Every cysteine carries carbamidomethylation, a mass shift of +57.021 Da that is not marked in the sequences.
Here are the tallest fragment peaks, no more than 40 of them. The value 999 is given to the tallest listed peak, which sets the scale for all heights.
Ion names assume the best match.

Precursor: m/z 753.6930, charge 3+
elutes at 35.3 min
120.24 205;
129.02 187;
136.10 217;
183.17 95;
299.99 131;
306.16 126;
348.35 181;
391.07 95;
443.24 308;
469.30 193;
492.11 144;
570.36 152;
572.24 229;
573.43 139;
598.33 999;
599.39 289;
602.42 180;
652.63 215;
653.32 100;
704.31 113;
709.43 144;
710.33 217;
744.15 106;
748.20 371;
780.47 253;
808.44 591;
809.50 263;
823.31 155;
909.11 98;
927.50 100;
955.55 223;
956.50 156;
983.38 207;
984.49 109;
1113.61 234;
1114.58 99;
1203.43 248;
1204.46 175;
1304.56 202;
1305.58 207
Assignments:
- y(2) +RM, 306.16
- y(3) +H, 443.24
- y(4) +E, 572.24
- y(5) +H, 709.43
- y(6) +N, 823.31
- y(7) +C, 983.38
- y(7)^2, 492.11
- y(9) +GY, 1203.43
- y(9)^2, 602.42
- y(10) +T, 1304.56
- b(5), 469.30
- b(6) +E, 598.33
- b(6)^2, 299.99
- b(7)^2 +P, 348.35
- b(8) +L, 808.44
- b(9) +F, 955.55
- b(11) +TG, 1113.61
- b(16)^2, 909.11
- b(18)^3 +HR, 704.31
- a(1), 129.02
- a(6), 570.36
- a(8), 780.47
- b(13)-NH3^2 or b(13)-H2O^2, 710.33
- Y immonium, 136.10
- b(6) 13C, 599.39
- b(8) 13C, 809.50
- b(9) 13C, 956.50
- y(7) 13C, 984.49
- b(11) 13C, 1114.58
- y(9) 13C, 1204.46
- y(10) 13C, 1305.58
Peptide: RGIAAEPLFTGYCNHEHRM (confidence 99%)
PTMs: only the fixed ones
Chemical formula: C97H147N31O28S2
Theoretical neutral mass: 2258.0473 Da
Intensity explained: 83%
Cleavages seen: 14 of 18
Taxon: Sus scrofa
Observed mass: 2258.057 Da

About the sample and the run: The sample originates from Sus scrofa domesticus. The sample: strain: Duroc; material: seminal plasma extracellular vesicles; method: nano-LC C18, Orbitrap Fusion Lumos, positive mode, data-dependent acquisition. Proteins were proteolysed with trypsin. The experiment used HCD for fragmentation. Fragment tolerance: 0.5 m/z.